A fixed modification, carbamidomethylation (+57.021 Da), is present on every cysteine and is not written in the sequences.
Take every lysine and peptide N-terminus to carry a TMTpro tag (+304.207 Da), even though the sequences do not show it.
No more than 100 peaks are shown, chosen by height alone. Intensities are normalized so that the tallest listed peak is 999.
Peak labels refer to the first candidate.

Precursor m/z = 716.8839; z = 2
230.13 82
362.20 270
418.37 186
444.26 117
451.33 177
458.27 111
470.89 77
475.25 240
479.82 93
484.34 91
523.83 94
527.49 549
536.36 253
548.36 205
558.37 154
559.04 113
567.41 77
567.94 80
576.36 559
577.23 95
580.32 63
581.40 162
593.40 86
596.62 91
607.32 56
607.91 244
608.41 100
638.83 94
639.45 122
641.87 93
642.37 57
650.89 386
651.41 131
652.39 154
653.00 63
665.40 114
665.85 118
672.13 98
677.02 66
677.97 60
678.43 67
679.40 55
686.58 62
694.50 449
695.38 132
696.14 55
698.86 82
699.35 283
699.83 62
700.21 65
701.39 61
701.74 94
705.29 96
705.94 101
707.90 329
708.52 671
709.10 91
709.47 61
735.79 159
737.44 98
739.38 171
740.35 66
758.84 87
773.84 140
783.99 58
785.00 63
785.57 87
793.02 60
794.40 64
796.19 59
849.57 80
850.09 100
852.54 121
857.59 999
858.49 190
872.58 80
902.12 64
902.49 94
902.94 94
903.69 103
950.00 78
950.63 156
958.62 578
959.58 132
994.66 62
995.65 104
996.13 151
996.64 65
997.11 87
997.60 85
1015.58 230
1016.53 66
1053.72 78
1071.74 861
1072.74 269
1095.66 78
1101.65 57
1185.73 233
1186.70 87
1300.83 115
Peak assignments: 857.59 b4, 1071.74 b6, 958.62 b5, 576.36 y5, 694.50 b3, 707.90 prec-H2O++, 362.20 y3, 1072.74 b6 isotope, 475.25 y4, 1185.73 b7, 1015.58 y8, 858.49 b4 isotope, 418.37 b1, 739.38 y6, 581.40 b2, 695.38 b3 isotope, 959.58 b5 isotope, 852.54 y7, 1300.83 b8, 458.27 y4-NH3, 577.23 y5 isotope, 1186.70 b7 isotope, 230.13 y2-H2O, 1053.72 b6-H2O, 1016.53 y8 isotope, 740.35 y6 isotope
Peptide call: IYLYTLNDN (confidence 99%)
Molecular formula: C60[13C]7H102N12[15N]2O20 | Mass error: -2.6 ppm | Bond coverage: 8 of 8 | Measured neutral mass: 1431.753 Da | Peptide ends: one end was not made by the enzyme | Stretches of unproven order: none

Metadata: The sample material stems from Homo sapiens. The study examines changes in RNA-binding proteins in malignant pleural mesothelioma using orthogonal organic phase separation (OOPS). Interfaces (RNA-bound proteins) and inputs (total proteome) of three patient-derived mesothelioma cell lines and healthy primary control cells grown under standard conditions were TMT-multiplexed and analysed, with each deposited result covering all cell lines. Recorded for this sample: material: cultured cells; extract: OOPS interface (RNA-bound proteins); mixed conditions: mesothelioma patient-derived cell lines 7T, 8T, 13T and healthy primary control cells. Enzymatic digestion was performed using trypsin. Acquisition details: instrument Orbitrap Fusion Lumos, fragmentation CID. Fragment tolerance: 0.5 m/z.